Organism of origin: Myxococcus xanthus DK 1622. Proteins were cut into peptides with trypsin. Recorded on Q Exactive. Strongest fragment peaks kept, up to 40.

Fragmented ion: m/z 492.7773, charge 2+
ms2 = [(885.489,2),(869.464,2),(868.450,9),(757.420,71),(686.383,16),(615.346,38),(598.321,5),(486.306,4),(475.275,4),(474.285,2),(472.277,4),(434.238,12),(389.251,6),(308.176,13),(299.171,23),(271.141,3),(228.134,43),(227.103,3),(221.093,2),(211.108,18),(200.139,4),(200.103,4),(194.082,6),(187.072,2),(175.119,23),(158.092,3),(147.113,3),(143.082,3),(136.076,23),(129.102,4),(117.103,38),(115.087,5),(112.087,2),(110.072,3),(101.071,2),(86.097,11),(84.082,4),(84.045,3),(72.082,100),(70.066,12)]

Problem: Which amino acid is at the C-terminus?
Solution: Arginine, R.

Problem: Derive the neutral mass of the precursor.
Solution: 983.540 Da; that is (m/z − 1.00728) times 2.

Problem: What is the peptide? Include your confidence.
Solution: VQAAPETLR
Match probability: 0.99
Could also be: none in contention

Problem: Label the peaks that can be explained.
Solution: imm(P) 70.07; imm(V) 72.08; imm(E-H2O) 84.05; imm(L/I) 86.10; imm(Q) 101.07; imm(R-NH3) 112.09; internal AA-CO 115.09; internal AA 143.08; y1-NH3 158.09; y1 175.12; internal QA 200.10; a2 200.14; b2-NH3 211.11; internal PE 227.10; b2 228.13; internal QAA 271.14; b3 299.17; y5++ 308.18; y3 389.25; y8-H2O++ 434.24; y5-NH3 598.32; y5 615.35; y6 686.38; y7 757.42; y8-NH3 868.45